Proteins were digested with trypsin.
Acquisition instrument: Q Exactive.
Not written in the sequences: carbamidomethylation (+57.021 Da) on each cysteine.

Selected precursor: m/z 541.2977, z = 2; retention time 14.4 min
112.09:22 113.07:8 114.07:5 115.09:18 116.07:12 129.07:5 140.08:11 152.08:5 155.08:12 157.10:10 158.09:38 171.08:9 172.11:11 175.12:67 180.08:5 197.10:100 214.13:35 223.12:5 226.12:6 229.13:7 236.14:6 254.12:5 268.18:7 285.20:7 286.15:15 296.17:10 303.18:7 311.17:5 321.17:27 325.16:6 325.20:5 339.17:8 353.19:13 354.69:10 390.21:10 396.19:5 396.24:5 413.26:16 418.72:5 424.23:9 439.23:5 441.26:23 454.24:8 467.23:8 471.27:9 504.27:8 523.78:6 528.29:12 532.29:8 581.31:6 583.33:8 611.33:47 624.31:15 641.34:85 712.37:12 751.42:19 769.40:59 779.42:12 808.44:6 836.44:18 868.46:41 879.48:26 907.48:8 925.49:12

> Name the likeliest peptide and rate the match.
{"GRVGAPGPAGSR": "very high"}

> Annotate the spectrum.
imm. R-NH3 at 112.09 | internal GA at 129.07 | internal PG at 155.08 | internal VG at 157.10 | y1-NH3 at 158.09 | y1 at 175.12 | b2-NH3 at 197.10 | b2 at 214.13 | internal GAP at 226.12 | a3 at 285.20 | b3-NH3 at 296.17 | y7++ at 321.17 | b4-NH3 at 353.19 | y4 at 390.21 | a5 at 413.26 | b5-NH3 at 424.23 | b5 at 441.26 | b11++ at 454.24 | internal PGPAGS at 467.23 | y11-NH3++ at 504.27 | p-H2O++ at 532.29 | y7-NH3 at 624.31 | y7 at 641.34 | y8 at 712.37 | y9 at 769.40 | y10 at 868.46 | a11 at 879.48 | b11 at 907.48

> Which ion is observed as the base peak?
m/z 197.10 represents b2-NH3, namely the first 2 residues (GR), charge 1+ after loss of ammonia.

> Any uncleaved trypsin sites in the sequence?
n = 1; after R2.